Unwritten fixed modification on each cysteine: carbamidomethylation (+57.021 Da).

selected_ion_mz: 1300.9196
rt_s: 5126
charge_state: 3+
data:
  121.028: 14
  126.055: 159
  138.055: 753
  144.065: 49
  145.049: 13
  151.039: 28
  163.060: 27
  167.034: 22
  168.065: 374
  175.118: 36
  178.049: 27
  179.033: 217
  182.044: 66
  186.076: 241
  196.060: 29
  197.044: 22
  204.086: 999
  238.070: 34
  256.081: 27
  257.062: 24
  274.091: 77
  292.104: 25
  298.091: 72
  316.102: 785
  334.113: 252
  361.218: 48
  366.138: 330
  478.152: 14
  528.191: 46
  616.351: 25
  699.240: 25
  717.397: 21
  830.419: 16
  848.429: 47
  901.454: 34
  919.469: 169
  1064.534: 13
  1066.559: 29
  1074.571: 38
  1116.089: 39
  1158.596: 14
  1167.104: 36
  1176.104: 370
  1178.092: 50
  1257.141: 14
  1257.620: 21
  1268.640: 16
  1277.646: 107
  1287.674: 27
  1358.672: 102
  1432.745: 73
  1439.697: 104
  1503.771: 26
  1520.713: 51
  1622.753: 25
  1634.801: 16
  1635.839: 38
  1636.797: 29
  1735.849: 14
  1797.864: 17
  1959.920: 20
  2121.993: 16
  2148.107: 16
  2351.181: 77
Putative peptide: KTLSWTMAPSALGVMN[+1751.6242]VSVR at M+1 - 90%
Modified residues: an N-glycan of composition HexNAc4Hex4NeuAc1 on N16 | Molecular formula: C161H267N31O75S2 | Share of listed intensity explained: 64% | Bonds covered: 7 of 19 | Measured neutral mass: 3899.737 Da (M+1 peak) | Residues whose order the peaks leave open: K1-W5, P9-L12, G13-V17, S18-V19
Annotation: 175.118 [y1]; 361.218 [y3]; 616.351 [b5]; 717.397 [b6]; 848.429 [b7]; 919.469 [b8]; 1287.674 [b12]; 830.419 [b7-H2O]; 901.454 [b8-H2O]; 138.055 [ox HexNAc fragment]; 144.065 [ox HexNAc fragment]; 168.065 [ox HexNAc-2H2O]; 186.076 [ox HexNAc-H2O]; 204.086 [ox HexNAc]; 274.091 [ox NeuAc-H2O]; 292.104 [ox NeuAc]; 366.138 [ox HexHexNAc]; 528.191 [ox Hex2HexNAc]; 1074.571 [Y0++]; 1176.104 [Y1++]; 1277.646 [Y2++]; 1358.672 [Y3++]; 1439.697 [Y4++]; 1520.713 [Y5++]; 2148.107 [Y0]; 2351.181 [Y1]

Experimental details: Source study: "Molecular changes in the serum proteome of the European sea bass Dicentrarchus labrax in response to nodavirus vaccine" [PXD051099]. The material is from Dicentrarchus labrax. Sample conditions: material: blood serum. Cleavage enzyme: trypsin. Recorded on Orbitrap Exploris 480.